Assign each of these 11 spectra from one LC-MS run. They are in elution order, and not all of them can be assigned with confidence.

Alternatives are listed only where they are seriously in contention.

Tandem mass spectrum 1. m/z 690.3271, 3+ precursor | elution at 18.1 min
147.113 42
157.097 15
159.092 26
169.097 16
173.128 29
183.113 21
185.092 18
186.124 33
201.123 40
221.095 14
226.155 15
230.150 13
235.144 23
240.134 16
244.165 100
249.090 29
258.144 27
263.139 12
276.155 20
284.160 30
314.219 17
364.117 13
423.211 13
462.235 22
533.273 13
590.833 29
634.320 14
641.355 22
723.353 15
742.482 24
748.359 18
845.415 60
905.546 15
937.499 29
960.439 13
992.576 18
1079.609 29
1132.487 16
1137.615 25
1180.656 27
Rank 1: M(+15.99)TDFIK(+57.02)KGDDPNTAWEK (very low) or M(+15.99)TDFIKK(+57.02)GDDPNTAWEK (very low)
The peaks do not settle the modification site.
Annotation (best match): [(147.113, "y1"), (159.092, "immonium W"), (185.092, "b2-64"), (221.095, "a2"), (249.090, "b2"), (258.144, "y2-18"), (276.155, "y2"), (364.117, "b3"), (423.211, "y7^2+"), (462.235, "y3"), (533.273, "y4"), (634.320, "y5"), (723.353, "y12^2+"), (748.359, "y6"), (845.415, "y7"), (960.439, "y8"), (1132.487, "y10")]

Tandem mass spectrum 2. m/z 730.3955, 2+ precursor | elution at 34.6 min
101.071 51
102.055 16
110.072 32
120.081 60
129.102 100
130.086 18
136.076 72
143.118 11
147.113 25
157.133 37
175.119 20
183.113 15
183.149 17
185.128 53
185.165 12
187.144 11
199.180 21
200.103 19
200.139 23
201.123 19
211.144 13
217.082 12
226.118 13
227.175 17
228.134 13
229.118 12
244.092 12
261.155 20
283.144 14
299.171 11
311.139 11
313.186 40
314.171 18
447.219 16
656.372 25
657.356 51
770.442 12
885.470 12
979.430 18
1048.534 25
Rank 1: IAQVYDIPIAN(+0.98)NK (fairly high) or IAQVYDIPIANN(+0.98)K (very low)
The peaks do not settle the modification site.
Annotation (best match): [(101.071, "immonium Q"), (129.102, "y1-18"), (130.086, "y1-17"), (136.076, "immonium Y"), (147.113, "y1"), (157.133, "a2"), (185.128, "b2"), (261.155, "y2"), (299.171, "internal AQV"), (313.186, "b3"), (447.219, "y4"), (657.356, "y6"), (770.442, "y7"), (885.470, "y8"), (1048.534, "y9")]

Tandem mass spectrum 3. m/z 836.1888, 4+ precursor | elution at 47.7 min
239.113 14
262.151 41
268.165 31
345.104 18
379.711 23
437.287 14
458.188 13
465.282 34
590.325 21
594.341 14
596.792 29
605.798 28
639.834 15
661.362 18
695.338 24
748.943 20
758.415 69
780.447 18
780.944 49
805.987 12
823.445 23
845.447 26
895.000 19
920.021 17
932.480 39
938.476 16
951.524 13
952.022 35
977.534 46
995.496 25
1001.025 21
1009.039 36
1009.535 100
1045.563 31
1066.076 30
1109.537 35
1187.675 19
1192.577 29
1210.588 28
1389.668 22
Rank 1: unknown

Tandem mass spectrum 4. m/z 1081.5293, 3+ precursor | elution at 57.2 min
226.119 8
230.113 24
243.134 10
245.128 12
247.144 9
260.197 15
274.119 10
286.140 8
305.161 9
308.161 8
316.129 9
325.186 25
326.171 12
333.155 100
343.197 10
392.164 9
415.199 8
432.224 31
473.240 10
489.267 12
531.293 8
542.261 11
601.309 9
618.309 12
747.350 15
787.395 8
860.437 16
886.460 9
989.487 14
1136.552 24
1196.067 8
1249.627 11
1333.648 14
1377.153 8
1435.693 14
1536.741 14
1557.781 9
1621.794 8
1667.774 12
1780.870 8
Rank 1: QTIFSIADNDNNKLMTGELFEIEENDLK isolated at M+1 (low) or QTIFSIADNDN(+0.98)NKLMTGELFEIEENDLK (very low) or QTIFSIADN(+0.98)DNNKLMTGELFEIEENDLK (very low) or QTIFSIADNDNN(+0.98)KLMTGELFEIEENDLK (very low)
Deamidation and a 13C precursor both add about 1 Da.
Annotation (best match): [(230.113, "b2"), (243.134, "internal EL"), (260.197, "y2"), (325.186, "b3-18"), (326.171, "b3-17"), (343.197, "b3"), (473.240, "b4-17"), (489.267, "y4"), (618.309, "y5"), (747.350, "y6"), (860.437, "y7"), (989.487, "y8"), (1136.552, "y9"), (1249.627, "y10"), (1377.153, "b24^2+"), (1435.693, "y12"), (1536.741, "y13"), (1667.774, "y14"), (1780.870, "y15")]

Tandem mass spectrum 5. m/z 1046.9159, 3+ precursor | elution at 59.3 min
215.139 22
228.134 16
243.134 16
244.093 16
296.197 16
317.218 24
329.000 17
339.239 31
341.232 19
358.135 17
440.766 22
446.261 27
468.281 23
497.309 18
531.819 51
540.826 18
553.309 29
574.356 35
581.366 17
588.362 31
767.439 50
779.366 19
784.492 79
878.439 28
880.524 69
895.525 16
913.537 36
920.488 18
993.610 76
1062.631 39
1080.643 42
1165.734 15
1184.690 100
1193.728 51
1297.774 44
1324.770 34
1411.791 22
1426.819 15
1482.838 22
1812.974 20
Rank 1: AIRPDTILISIMSANNEIGTIEPIKEIGK isolated at M+2 (high)
Annotation: [(215.139, "internal TI"), (243.134, "internal EI"), (244.093, "internal NE"), (317.218, "y3"), (339.239, "internal PIK"), (341.232, "b3"), (358.135, "internal NNE"), (440.766, "b8^2+"), (446.261, "y4"), (468.281, "internal EPIK"), (497.309, "b9^2+"), (531.819, "b10-18^2+"), (540.826, "b10^2+"), (553.309, "b5"), (574.356, "y5"), (581.366, "internal PIKEI"), (588.362, "b11-18^2+"), (767.439, "b7"), (784.492, "y7"), (880.524, "b8"), (895.525, "y8-18"), (913.537, "y8"), (920.488, "b17^2+"), (993.610, "b9"), (1062.631, "b10-18"), (1080.643, "b10"), (1165.734, "a11"), (1184.690, "y11"), (1193.728, "b11"), (1297.774, "y12"), (1324.770, "b12"), (1411.791, "b13"), (1426.819, "y13"), (1482.838, "b14"), (1812.974, "y17")]

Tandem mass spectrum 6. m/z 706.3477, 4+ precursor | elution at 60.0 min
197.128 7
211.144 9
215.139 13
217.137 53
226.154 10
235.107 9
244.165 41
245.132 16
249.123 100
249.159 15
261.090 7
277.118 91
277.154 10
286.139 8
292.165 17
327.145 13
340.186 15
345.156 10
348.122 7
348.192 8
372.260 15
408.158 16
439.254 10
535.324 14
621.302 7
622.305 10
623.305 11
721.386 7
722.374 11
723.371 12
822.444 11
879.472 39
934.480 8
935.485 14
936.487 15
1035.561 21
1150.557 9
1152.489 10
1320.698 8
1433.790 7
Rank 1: FEMITDMFDKELGDLGVGTWYKPK isolated at M+2 (fairly high)
Annotation: [(197.128, "internal IT-18"), (215.139, "internal IT"), (217.137, "internal MI-28"), (226.154, "y2-18"), (244.165, "y2"), (245.132, "internal MI"), (249.123, "a2"), (261.090, "internal EM"), (277.118, "b2"), (286.139, "internal LGD"), (292.165, "internal YK"), (327.145, "internal GTW-18"), (345.156, "internal GTW"), (348.122, "internal TDM"), (372.260, "y3"), (408.158, "b3"), (535.324, "y4"), (822.444, "y6"), (879.472, "y7"), (1035.561, "y9"), (1150.557, "y20^2+"), (1320.698, "y12")]

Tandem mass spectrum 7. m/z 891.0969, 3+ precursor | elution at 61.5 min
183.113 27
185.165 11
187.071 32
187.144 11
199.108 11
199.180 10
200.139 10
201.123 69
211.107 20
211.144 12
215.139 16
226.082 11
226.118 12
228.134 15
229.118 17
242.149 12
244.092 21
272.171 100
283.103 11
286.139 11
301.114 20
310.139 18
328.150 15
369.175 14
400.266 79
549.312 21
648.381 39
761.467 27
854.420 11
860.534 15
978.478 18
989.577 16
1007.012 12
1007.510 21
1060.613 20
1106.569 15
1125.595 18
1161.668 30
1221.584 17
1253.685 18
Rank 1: EVGENEGYEEMNKTAEVIVNLFR isolated at M+1 (fairly high)
Annotation: [(201.123, "a2"), (211.107, "b2-18"), (229.118, "b2"), (283.103, "internal GEN-18"), (286.139, "b3"), (301.114, "internal GEN"), (549.312, "y4"), (648.381, "y5"), (761.467, "y6"), (860.534, "y7"), (989.577, "y8"), (1007.012, "y17^2+"), (1007.510, "y17^2+ isotope"), (1060.613, "y9"), (1161.668, "y10"), (1221.584, "y21^2+")]

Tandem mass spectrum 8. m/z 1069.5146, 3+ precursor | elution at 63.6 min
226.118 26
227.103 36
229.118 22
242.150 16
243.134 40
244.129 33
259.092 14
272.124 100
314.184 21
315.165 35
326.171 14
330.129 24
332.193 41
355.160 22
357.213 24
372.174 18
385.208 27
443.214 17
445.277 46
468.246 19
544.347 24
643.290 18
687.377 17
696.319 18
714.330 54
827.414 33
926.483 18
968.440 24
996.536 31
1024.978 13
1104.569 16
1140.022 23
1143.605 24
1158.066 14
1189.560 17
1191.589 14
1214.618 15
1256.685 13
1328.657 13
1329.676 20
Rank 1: IEESDM(+15.99)YLYPDLDTFVIFPWRPQQGK isolated at M+3 (fairly high)
Annotation: [(243.134, "b2"), (314.184, "y3-18"), (315.165, "y3-17"), (326.171, "internal PDL"), (332.193, "y3"), (372.174, "b3"), (996.536, "y8"), (1143.605, "y9"), (1256.685, "y10")]

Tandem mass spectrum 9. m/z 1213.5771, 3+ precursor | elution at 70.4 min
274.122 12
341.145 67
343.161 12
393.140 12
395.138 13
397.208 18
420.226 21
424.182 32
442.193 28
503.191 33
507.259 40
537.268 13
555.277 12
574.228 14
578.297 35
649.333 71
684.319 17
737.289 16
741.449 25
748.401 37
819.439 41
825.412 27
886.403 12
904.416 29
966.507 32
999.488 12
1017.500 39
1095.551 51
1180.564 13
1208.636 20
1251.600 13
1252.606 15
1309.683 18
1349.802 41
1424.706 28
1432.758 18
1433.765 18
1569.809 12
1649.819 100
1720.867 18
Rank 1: VGGGDSFGGGLIYAC(+57.02)LNDYAPQDTIEFAVAASC(+57.02)LK isolated at M+2 (fairly high) or VGGGDSFGGGLIYAC(+57.02)LN(+0.98)DYAPQDTIEFAVAASC(+57.02)LK isolated at M+1 (very low)
Deamidation and a 13C precursor both add about 1 Da.
Annotation (best match): [(274.122, "internal C(+57.02)L"), (341.145, "internal PQD"), (343.161, "internal LND"), (393.140, "internal NDY"), (395.138, "internal YAC(+57.02)"), (420.226, "y3"), (442.193, "internal PQDT"), (503.191, "internal C(+57.02)LND"), (507.259, "y4"), (555.277, "internal PQDTI"), (578.297, "y5"), (649.333, "y6"), (684.319, "internal PQDTIE"), (748.401, "y7"), (819.439, "y8"), (825.412, "y15^2+"), (886.403, "b11-18"), (904.416, "b11"), (966.507, "y9"), (999.488, "b12-18"), (1017.500, "b12"), (1095.551, "y10"), (1180.564, "b13"), (1208.636, "y11"), (1251.600, "b14"), (1252.606, "b14 isotope"), (1309.683, "y12"), (1424.706, "y13"), (1649.819, "y15"), (1720.867, "y16")]

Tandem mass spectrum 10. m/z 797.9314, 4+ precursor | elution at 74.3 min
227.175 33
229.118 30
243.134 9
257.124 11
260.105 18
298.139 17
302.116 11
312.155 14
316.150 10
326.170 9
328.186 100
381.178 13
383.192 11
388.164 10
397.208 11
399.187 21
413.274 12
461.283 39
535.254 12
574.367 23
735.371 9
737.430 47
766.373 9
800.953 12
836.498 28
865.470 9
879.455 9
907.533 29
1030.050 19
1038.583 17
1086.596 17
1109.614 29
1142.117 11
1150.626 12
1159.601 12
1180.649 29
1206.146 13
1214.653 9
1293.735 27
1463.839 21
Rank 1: IVDLSTMQQIDTIEHGILAAMAVYIGKTR isolated at M+1 (high)
Annotation: [(227.175, "internal IL"), (229.118, "internal DL"), (243.134, "internal IE"), (257.124, "internal QQ"), (260.105, "internal MQ"), (298.139, "internal DLS-18"), (316.150, "internal DLS"), (328.186, "b3"), (388.164, "internal MQQ"), (461.283, "y4"), (574.367, "y5"), (737.430, "y6"), (800.953, "y15^2+"), (836.498, "y7"), (865.470, "y16^2+"), (907.533, "y8"), (1030.050, "y19^2+"), (1038.583, "y9"), (1086.596, "y20^2+"), (1109.614, "y10"), (1142.117, "y21-17^2+"), (1150.626, "y21^2+"), (1180.649, "y11"), (1206.146, "y22-17^2+"), (1214.653, "y22^2+"), (1293.735, "y12"), (1463.839, "y14")]

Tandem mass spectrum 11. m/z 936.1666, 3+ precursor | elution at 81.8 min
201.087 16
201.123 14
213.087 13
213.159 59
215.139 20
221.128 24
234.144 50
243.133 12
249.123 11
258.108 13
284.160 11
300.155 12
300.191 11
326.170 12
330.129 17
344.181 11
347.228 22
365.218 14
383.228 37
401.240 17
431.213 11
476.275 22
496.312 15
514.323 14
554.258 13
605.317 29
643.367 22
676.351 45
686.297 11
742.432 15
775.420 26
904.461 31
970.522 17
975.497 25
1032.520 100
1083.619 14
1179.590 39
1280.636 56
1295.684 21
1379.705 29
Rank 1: IVSTIEVNNLETIVTFGAEVAEEISK isolated at M+1 (high)
Annotation: [(201.087, "internal AE"), (201.123, "internal VT"), (213.159, "b2"), (215.139, "internal TI"), (221.128, "internal TF-28"), (234.144, "y2"), (243.133, "internal IE"), (249.123, "internal TF"), (258.108, "internal GAE"), (300.155, "internal AEV"), (300.191, "b3"), (326.170, "internal TIE-18"), (330.129, "internal AEE"), (344.181, "internal TIE"), (347.228, "y3"), (383.228, "b4-18"), (401.240, "b4"), (431.213, "internal STIE"), (476.275, "y4"), (496.312, "b5-18"), (514.323, "b5"), (605.317, "y5"), (643.367, "b6"), (676.351, "y6"), (742.432, "b7"), (775.420, "y7"), (904.461, "y8"), (970.522, "b9"), (975.497, "y9"), (1032.520, "y10"), (1179.590, "y11"), (1280.636, "y12"), (1295.684, "b12-18"), (1379.705, "y13")]

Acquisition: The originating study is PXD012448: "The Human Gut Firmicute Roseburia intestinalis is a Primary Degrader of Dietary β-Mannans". The sample was taken from Roseburia intestinalis L1-82. Mid-exponential cultures; bead-beating lysis, TCA precipitation, SDS-PAGE cut into five slices, in-gel tryptic digestion, C18 ZipTip desalting; nanoLC-MS/MS on Q Exactive; MaxQuant label-free quantification. Conditions of this sample: strain: L1-82; genome: PRJNA30005; medium: YCFA with 0.5% glucose; time: mid-exponential phase. Digestion was done with trypsin. MS/MS on Q Exactive, fragmentation by HCD.